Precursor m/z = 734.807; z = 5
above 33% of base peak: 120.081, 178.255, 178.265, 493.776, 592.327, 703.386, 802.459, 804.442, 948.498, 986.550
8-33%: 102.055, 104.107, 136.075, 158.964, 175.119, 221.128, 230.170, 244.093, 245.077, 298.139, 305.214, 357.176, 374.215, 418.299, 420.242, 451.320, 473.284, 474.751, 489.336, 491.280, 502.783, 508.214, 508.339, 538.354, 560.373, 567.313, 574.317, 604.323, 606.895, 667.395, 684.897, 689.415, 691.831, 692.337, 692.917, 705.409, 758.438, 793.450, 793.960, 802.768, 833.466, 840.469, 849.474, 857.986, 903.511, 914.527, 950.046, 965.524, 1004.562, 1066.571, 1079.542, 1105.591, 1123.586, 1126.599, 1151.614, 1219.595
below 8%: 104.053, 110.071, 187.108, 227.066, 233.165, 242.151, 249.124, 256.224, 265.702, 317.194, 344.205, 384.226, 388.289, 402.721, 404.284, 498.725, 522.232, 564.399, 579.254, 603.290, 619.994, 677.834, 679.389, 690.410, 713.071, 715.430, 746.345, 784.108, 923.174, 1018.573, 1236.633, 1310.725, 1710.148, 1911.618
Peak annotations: 804.44 is b5, 120.08 is F immonium, 986.55 is b7-H2O, 451.32 is y1, 489.34 is b2, 560.37 is b3, 689.42 is b4, 802.77 is y17³⁺, 793.96 is y9²⁺, 692.92 is y7²⁺, 606.90 is y5²⁺, 1004.56 is b7, 418.30 is b1, 857.99 is y10²⁺, 914.53 is y11²⁺, 903.51 is b6, 950.05 is y12²⁺, 538.35 is y2, 305.21 is tag ion, 667.40 is y3, 840.47 is y18³⁺, 758.44 is y8²⁺, 849.47 is y10-NH3²⁺, 102.06 is E immonium, 679.39 is y13³⁺, 713.07 is y14³⁺, 923.17 is y20³⁺, 1018.57 is y13²⁺, 384.23 is internal AIQA, 104.05 is M immonium, 522.23 is internal PDTHA, 110.07 is H immonium
Candidate peptides:
* (+304.21)-LAAEDVTFIGPDTHAIQAMGDK(+304.21)IESK(+304.21) | 99%
Modifications: a TMTpro tag on the N-terminus, a TMTpro tag on K22 and a TMTpro tag on K26 | Elemental formula: C144[13C]21H268N34[15N]6O50S | Bonds covered: 21 of 25 | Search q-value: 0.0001 | From protein: Propionyl-CoA carboxylase alpha chain, mitochondrial (Pcca, Q91ZA3) | Protein's organism: Mus musculus | Neutral mass: 3668.999 Da | Residues the ladder does not order: G10-D12, G20-D21, K22-I23
Probable co-eluting peptide: (+304.21)-DATLQDMGTYVVMVGAAR/3 at m/z 734.71, with 175.12 is y1, 317.19 is y3, 374.22 is y4, 473.28 is y5, 491.28 is b2, 592.33 is b3, 604.32 is y6, 705.41 is b4, 802.46 is y8, 833.47 is b5, 948.50 is b6, 965.52 is y9, 1066.57 is y10, 1079.54 is b7, 1123.59 is y11

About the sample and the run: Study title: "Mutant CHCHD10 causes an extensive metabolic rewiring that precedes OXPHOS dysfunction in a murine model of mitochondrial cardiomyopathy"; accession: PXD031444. Sample organism: Mus musculus. Conditions of this sample: material: heart. Proteins were digested with trypsin. The measurements used Orbitrap Fusion Lumos as the mass spectrometer and HCD for fragmentation.